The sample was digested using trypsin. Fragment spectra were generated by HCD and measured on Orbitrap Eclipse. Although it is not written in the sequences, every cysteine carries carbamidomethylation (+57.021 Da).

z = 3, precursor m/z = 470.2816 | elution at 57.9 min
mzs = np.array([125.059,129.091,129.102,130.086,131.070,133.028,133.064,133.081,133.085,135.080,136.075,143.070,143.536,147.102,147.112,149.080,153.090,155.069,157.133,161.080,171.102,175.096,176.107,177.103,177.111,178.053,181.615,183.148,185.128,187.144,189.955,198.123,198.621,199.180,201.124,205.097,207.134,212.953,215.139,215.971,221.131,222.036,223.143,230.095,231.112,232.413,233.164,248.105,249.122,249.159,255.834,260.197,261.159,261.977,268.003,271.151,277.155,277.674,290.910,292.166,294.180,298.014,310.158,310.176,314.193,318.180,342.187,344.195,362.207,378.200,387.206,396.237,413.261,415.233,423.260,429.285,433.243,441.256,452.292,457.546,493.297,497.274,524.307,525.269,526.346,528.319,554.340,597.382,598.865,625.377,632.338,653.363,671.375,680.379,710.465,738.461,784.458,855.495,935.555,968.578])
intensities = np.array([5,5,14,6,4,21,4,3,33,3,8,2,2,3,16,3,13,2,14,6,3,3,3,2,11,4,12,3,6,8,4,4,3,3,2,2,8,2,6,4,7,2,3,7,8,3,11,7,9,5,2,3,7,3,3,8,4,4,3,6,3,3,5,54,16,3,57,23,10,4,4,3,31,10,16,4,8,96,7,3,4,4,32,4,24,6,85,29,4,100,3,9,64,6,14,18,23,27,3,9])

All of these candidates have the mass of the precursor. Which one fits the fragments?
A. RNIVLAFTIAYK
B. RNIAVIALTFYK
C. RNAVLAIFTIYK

The answer is C. In terms of matched b and y ions, the counts are 3 for A, 8 for B and 16 for C.

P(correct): 0.99
Annotated peaks: 625.38 -> b(6) | 441.26 -> b(4) | 554.34 -> b(5) | 671.38 -> y(5) | 342.19 -> b(3) | 310.18 -> y(2) | 524.31 -> y(4) | 413.26 -> a(4) | 597.38 -> a(6) | 855.50 -> y(7) | 526.35 -> a(5) | 784.46 -> y(6) | 344.20 -> int IFT-H2O | 738.46 -> b(7) | 423.26 -> y(3) | 314.19 -> a(3) | 147.11 -> y(1) | 129.10 -> y(1)-H2O | 710.47 -> a(7) | 157.13 -> int LA-CO | 233.16 -> int IF-CO | 362.21 -> int IFT | 249.12 -> int FT | 968.58 -> y(8) | 653.36 -> y(5)-H2O | 433.24 -> int AIFT | 136.08 -> immonium Y | 231.11 -> int FT-H2O | 187.14 -> int TI-CO | 271.15 -> b(2) | 221.13 -> b(4)^2+ | 261.16 -> int IF | 185.13 -> int LA | 215.14 -> int TI | 292.17 -> y(2)-H2O | 130.09 -> y(1)-NH3 | 249.16 -> int IY-CO | 378.20 -> int TIY | 525.27 -> int FTIY | 277.67 -> b(5)^2+ | 277.16 -> int IY